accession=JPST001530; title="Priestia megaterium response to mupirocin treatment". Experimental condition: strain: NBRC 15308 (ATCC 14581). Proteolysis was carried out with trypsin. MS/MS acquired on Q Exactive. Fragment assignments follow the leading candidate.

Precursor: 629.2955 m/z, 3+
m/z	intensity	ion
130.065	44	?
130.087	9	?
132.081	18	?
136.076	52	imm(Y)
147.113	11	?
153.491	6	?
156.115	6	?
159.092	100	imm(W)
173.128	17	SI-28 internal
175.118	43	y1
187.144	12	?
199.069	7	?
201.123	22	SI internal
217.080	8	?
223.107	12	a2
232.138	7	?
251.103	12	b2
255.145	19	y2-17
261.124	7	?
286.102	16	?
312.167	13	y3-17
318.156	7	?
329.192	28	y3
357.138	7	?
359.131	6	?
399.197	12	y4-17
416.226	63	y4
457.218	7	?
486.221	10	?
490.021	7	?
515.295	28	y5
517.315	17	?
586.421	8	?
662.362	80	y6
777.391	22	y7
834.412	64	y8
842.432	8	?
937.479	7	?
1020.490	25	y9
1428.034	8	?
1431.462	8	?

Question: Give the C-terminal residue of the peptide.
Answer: R = arginine.

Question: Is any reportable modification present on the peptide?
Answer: Negative.

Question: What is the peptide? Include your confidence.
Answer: YSISDTAQWGDFVSGPR - secure

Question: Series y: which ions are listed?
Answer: y1, y3, y4, y5, y6, y7, y8 and y9.

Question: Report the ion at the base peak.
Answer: The peak at m/z 159.092 belongs to imm(W), i.e. the immonium ion of tryptophan.

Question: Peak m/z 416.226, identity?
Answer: That's y4 at m/z 416.226, in other words the last 4 residues (SGPR), charge 1+.